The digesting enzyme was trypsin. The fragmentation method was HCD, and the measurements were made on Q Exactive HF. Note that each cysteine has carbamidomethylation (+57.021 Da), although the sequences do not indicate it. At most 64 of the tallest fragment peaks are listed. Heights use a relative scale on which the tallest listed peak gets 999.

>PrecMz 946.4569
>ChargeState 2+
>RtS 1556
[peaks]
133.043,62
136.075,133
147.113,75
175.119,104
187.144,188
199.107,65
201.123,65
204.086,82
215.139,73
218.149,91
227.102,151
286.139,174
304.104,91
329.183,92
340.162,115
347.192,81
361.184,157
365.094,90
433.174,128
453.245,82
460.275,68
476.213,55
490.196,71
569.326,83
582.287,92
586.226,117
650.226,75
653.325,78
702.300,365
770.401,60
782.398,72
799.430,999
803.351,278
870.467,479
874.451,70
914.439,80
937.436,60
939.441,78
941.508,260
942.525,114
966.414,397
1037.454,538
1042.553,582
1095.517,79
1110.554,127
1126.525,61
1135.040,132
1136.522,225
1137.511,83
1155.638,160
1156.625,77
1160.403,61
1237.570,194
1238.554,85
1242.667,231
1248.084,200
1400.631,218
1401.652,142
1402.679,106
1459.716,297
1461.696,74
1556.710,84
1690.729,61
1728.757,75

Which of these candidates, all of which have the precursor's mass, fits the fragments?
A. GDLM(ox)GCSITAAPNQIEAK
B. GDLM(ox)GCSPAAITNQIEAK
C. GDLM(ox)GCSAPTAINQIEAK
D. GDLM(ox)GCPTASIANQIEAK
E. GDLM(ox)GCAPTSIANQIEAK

A

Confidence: 90%
What each peak is: imm. C(cam) (133.043); y1 (147.113); int(IT-CO) (187.144); y2-NH3 (201.123); int(IT) (215.139); y2 (218.149); b3 (286.139); y3-H2O (329.183); int(PNQ) (340.162); y3 (347.192); int(M(ox)GC) (365.094); b4 (433.174); int(PNQI) (453.245); y4 (460.275); b5 (490.196); int(PNQIE) (582.287); b6-CH4SO (586.226); b6 (650.226); int(PNQIEA) (653.325); y7-NH3 (782.398); y7 (799.430); y8 (870.467); precursor-H2O++ (937.436); y9 (941.508); y10 (1042.553); b12-CH4SO (1126.525); y11 (1155.638); y12 (1242.667); y14 (1459.716); b17-NH3 (1728.757)